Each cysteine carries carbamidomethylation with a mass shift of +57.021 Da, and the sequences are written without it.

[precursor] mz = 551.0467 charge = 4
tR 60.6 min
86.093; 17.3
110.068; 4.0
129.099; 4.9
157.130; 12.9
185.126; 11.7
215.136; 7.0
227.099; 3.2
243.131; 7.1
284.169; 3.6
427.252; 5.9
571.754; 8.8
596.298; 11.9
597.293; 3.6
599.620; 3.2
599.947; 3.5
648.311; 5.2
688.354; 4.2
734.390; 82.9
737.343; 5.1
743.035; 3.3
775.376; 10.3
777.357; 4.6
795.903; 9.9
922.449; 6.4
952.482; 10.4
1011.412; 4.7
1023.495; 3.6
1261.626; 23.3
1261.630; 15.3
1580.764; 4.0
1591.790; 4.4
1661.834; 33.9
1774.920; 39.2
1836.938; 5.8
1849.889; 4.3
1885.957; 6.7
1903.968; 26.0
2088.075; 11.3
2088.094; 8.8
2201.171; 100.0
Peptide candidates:
#1 IAIELANSKPELFTENFHK (confidence 99%)
Modified residues: none
Formula: C101H157N25O30
Error: +2.2 ppm
Matched intensity: 73%
Bond coverage: 10 of 18
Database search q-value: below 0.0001
Protein match: 30S ribosomal protein S17e (CPM_1175, A0A1N5V1F5)
Location: 12-30
Taxon: Cuniculiplasma divulgatum
Precursor neutral mass: 2200.158 Da
Fragment assignments:
y2	284.169
y6	775.376
y7	922.449
y10	1261.626
y13²⁺	795.903
y14	1661.834
y15	1774.920
y16	1903.968
y16²⁺	952.482
y18	2088.075
b2	185.126
b4	427.252
y16-H2O	1885.957
a2	157.130
precursor³⁺	734.390
precursor	2201.171

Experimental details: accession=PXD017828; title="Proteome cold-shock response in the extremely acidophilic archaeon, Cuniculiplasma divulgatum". Taxon: Cuniculiplasma divulgatum. The sample: strain: S5 (JCM 30642T); material: cells; medium: modified DSMZ medium 88. The peptides come from proteins digested with trypsin.